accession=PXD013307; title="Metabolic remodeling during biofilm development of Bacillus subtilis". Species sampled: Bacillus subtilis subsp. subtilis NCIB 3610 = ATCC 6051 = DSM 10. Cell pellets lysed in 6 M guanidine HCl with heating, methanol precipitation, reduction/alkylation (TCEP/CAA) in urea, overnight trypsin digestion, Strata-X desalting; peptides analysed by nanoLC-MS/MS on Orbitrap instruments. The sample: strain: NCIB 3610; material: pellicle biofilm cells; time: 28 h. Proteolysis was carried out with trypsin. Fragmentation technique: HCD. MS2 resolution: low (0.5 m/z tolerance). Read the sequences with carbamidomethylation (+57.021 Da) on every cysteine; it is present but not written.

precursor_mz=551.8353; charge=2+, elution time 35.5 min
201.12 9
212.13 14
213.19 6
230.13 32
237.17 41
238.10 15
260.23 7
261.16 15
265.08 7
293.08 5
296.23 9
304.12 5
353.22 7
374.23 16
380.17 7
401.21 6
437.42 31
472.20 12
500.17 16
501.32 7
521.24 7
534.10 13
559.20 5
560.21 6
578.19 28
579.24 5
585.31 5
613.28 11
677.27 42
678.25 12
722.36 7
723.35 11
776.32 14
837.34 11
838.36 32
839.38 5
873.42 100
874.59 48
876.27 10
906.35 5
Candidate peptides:
1. TKPVVGFIGGK (secure)
Precursor error: +1.3 ppm | Matched intensity: 57% | Bonds covered: 7 of 10 | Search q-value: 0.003 | Source protein: Succinate--CoA ligase [ADP-forming] subunit alpha (sucD, P80865) | Taxon: Bacillus subtilis | Observed mass: 1101.656 Da
Annotated peaks: 261.16 is y3, 374.23 is y4, 521.24 is y5, 578.19 is y6, 677.27 is y7, 776.32 is y8, 873.42 is y9, 437.42 is y9 2+, 230.13 is b2, 560.21 is y6-H2O, 212.13 is b2-H2O, 579.24 is y6 iso1, 678.25 is y7 iso1, 874.59 is y9 iso1